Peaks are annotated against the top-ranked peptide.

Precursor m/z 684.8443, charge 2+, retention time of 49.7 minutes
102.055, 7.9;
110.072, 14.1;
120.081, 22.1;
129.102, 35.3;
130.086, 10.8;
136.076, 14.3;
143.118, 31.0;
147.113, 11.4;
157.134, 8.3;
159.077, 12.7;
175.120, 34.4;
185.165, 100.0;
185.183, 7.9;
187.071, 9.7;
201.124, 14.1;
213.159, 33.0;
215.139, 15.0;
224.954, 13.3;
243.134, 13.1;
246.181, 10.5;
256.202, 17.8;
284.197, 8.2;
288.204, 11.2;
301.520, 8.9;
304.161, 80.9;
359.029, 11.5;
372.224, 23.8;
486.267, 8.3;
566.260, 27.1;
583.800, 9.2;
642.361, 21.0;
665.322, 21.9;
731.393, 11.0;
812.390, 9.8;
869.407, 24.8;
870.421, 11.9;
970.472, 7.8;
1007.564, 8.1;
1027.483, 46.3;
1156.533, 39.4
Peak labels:
  175.120 y1
  304.161 y2
  566.260 y4
  665.322 y5
  812.390 y6
  869.407 y7
  970.472 y8
  1027.483 y9
  1156.533 y10
  213.159 b2
  185.165 a2
  159.077 int(GT)
  187.071 int(EG)
  215.139 int(LE-CO)
  243.134 int(LE)
  102.055 imm. E
  120.081 imm. F
Ranking: {"VLEGTGFVFDER": "secure"}
Modifications: none
Formula: C62H93N15O20
Explained intensity: 61%
Bond coverage: 9 of 11
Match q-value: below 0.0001
Protein: MarP family serine protease (OGH68_20065, A0ABY6IHV7)
Residues: 217-228
Organism: Streptomyces peucetius

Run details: The material is from Streptomyces peucetius subsp. caesius. Digestion enzyme: trypsin. For these measurements the instrument was Q Exactive HF and fragmentation was done by HCD.